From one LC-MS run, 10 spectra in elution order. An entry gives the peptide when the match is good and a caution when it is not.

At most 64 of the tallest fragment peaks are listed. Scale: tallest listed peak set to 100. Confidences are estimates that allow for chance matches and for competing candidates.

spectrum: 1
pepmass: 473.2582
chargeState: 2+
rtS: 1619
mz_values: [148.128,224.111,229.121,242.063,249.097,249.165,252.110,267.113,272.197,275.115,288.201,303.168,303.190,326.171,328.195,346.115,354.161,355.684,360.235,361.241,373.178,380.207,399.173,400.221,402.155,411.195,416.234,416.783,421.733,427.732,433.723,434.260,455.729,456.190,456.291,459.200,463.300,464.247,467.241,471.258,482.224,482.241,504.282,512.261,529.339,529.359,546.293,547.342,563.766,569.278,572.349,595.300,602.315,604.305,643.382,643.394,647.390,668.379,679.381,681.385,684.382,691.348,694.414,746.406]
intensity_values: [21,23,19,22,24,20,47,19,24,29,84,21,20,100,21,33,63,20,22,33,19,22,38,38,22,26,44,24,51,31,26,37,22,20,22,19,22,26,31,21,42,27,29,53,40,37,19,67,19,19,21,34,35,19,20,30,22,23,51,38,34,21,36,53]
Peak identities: 434.260 is y4 | 547.342 is y5 +L | 694.414 is y6 +F | 416.234 is y7 2+ +H | 252.110 is b2 +[Carbamidomethyl]-GH | 399.173 is b3 +F | 512.261 is b4 +L | 303.168 is y3-H2O | 529.339 is y5-H2O | 224.111 is a2 | 464.247 is precursor-H2O 2+
Likeliest peptide: [Carbamidomethyl]-GHFLLSSK - 80% or GH[Carbamidomethyl]FLLSSK - 5%
Protein: E3 ubiquitin-protein ligase TRIM21 (TRIM21, P19474)

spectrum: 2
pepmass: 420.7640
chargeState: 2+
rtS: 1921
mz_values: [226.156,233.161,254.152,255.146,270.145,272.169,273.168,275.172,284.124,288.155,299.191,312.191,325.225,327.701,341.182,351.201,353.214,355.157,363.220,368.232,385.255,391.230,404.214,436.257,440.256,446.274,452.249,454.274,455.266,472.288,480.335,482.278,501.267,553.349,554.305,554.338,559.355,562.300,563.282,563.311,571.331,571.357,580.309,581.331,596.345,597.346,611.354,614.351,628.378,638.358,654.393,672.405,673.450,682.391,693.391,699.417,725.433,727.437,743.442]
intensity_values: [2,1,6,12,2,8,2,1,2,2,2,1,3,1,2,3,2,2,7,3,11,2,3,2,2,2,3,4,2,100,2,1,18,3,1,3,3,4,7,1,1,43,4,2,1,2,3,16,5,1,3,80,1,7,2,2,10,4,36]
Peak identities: 275.172 is y3 +GAK | 404.214 is y4 +E | 501.267 is y5 +P | 614.351 is y6 +L | 727.437 is y7 +I | 596.345 is y6-H2O
Likeliest peptide: IILPEGAK - 90%
Share of listed intensity explained: 10%

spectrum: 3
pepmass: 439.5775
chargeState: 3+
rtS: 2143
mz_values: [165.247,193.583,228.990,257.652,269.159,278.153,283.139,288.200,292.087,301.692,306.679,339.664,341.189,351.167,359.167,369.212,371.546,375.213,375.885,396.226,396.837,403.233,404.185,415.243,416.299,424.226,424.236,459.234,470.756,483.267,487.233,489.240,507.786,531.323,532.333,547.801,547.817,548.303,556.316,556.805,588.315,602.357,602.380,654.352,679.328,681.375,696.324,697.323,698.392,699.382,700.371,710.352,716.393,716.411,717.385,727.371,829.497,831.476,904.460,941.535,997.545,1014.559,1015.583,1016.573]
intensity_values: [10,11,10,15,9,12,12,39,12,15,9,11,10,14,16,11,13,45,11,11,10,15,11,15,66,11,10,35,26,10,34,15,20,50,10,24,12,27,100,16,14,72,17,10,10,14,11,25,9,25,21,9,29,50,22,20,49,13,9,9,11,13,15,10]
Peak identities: nothing assigned
Likeliest peptide: no reliable match

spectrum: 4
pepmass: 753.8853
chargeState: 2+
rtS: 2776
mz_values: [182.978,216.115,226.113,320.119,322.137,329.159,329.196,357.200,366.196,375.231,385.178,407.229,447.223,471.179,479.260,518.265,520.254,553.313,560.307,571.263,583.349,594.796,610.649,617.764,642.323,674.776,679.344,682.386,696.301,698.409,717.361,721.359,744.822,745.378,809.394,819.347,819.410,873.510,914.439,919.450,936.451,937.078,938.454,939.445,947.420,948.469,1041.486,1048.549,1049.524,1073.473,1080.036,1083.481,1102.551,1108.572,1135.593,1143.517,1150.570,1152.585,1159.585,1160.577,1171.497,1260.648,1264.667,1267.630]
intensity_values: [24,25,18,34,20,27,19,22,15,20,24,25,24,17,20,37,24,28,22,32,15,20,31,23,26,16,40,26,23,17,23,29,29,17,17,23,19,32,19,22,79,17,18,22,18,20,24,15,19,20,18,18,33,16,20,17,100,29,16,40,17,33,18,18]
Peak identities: 407.229 is y3 +PYK | 721.359 is y6 +GEQ | 936.451 is y8 +QS | 1049.524 is y9 +I | 1150.570 is y10 +T | 518.265 is y4-NH3 | 553.313 is b4-H2O | 216.115 is a1 | 329.196 is a2 | 745.378 is precursor-NH3 2+
Likeliest peptide: [Carbamidomethyl]-WLTIQSGEQPYK - 40%

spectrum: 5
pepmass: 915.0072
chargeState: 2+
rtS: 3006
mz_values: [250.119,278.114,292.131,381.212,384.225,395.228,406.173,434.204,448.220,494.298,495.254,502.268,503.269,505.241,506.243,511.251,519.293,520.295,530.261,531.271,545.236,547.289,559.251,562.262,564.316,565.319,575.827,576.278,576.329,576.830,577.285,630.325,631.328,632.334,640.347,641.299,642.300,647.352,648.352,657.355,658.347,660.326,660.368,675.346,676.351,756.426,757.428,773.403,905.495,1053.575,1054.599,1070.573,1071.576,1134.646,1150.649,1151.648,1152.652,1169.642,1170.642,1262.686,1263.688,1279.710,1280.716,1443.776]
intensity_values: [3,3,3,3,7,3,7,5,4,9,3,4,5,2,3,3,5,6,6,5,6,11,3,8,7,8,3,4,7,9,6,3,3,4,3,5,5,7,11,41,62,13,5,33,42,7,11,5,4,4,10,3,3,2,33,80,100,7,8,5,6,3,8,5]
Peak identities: nothing assigned
Likeliest peptide: no reliable match

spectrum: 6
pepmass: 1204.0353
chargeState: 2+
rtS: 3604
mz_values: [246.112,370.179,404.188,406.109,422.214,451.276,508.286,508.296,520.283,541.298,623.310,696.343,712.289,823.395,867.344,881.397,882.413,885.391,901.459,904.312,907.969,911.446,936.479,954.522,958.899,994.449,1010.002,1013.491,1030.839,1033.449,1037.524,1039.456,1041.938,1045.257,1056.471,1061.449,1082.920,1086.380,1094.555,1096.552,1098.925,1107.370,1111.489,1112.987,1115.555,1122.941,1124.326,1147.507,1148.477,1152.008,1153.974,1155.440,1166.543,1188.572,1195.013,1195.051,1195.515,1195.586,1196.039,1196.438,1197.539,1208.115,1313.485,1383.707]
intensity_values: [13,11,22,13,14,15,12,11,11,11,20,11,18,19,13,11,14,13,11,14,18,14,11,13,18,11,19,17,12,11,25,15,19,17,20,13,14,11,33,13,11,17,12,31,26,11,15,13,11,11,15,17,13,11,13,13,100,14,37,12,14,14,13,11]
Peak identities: nothing assigned
Likeliest peptide: none found

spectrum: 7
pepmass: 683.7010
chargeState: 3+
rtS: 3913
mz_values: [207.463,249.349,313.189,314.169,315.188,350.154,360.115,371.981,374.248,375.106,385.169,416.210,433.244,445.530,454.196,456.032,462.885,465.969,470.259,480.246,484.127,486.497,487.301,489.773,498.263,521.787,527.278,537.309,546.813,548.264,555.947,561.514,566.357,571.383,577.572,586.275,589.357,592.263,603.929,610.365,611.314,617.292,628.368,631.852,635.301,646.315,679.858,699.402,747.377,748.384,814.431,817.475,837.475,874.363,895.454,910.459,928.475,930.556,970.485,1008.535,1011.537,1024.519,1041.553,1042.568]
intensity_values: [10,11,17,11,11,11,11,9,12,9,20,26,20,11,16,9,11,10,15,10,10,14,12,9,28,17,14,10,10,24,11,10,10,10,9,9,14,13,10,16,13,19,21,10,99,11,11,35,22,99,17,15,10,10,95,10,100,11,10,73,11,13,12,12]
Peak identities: 548.264 is y4 | 635.301 is y5 +S | 748.384 is y6 +L | 895.454 is y7 +F | 1008.535 is y8 +I | 628.368 is b6 | 699.402 is b7 +A | 814.431 is b8 +D | 928.475 is b9 +N | 1041.553 is b10 +I | 617.292 is y5-H2O | 385.169 is b4-NH3 | 910.459 is b9-H2O
Likeliest peptide: QATTIIADNIIFLSD[Carbamidomethyl]QTK - 25% or QATTIIADNIIFLSDQTK[Carbamidomethyl] - 20%

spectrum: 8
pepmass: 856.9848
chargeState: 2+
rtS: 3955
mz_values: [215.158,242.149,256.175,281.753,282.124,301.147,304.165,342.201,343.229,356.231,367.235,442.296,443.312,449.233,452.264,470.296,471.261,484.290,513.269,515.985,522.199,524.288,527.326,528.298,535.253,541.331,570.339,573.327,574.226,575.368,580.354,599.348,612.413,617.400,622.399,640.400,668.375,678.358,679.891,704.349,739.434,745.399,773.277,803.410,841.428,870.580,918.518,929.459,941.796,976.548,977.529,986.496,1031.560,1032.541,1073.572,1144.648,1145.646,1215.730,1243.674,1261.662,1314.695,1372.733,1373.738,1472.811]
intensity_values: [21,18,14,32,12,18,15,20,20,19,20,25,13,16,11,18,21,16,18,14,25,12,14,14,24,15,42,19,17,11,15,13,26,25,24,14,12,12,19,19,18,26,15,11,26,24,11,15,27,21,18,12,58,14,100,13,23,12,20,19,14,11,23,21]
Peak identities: 1031.560 is y9 | 1144.648 is y10 +L | 1372.733 is y12 +EV | 242.149 is b2 +[Carbamidomethyl]-AL | 739.434 is b7 | 678.358 is y12-NH3 2+
Likeliest peptide: [Carbamidomethyl]-ALVEVLGPYEPLLSR - 35% or AITIAGIPQSIIEC[Carbamidomethyl]VK - 15%

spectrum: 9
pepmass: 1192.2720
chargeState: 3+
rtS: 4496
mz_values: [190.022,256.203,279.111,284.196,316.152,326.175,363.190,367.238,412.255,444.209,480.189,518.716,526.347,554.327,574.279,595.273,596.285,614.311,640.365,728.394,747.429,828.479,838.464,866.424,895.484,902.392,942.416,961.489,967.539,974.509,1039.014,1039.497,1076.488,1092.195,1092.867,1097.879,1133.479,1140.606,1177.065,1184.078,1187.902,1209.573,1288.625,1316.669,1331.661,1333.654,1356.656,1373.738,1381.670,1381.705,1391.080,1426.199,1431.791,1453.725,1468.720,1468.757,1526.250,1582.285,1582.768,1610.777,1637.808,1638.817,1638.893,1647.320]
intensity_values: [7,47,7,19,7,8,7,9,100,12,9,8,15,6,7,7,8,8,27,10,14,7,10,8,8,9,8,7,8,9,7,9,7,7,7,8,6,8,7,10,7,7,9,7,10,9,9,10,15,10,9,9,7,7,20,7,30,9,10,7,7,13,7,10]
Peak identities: 363.190 is y3 +DTK | 747.429 is y7 | 1331.661 is y24 2+ | 1582.285 is y29 2+ | 1097.879 is y30 3+ +Q | 284.196 is b2 +[Carbamidomethyl]-IL | 412.255 is b3 +Q | 640.365 is b5 +ID | 1637.808 is y30-NH3 2+ | 895.484 is b8-H2O | 256.203 is a2 | 316.152 is internal-IDS | 326.175 is internal-PEV | 444.209 is internal-QIDS
Likeliest peptide: [Carbamidomethyl]-ILQIDSSVSFNTSHGSFPEVFTTYISLLADTK - 40%

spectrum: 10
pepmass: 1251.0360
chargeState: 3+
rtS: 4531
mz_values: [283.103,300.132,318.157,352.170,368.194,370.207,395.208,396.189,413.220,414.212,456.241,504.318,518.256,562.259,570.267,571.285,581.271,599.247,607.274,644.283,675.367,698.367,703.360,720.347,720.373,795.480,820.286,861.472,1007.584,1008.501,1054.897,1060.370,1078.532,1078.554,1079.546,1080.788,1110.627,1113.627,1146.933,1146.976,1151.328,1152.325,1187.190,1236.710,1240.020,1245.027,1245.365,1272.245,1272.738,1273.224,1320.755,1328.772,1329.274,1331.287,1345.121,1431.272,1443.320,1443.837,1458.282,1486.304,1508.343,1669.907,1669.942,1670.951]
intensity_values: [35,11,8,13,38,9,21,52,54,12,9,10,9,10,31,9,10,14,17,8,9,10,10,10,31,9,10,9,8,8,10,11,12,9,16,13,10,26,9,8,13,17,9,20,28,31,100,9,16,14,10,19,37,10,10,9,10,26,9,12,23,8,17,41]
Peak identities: nothing assigned
Likeliest peptide: unknown

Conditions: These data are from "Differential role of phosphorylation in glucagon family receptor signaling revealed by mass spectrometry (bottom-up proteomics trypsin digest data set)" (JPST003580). The analysed material came from Homo sapiens. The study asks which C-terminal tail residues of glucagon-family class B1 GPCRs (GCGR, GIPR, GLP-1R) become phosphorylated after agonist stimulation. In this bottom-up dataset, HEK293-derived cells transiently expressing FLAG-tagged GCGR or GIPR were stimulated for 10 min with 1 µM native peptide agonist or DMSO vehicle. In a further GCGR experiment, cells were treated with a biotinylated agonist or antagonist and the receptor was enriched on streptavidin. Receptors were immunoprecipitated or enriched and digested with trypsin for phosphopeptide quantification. Sample details: strain: FreeStyle 293-F; material: cells; treatment: glucagon (1-29); dose: 1 µM; time: 10 min. Enzyme: trypsin.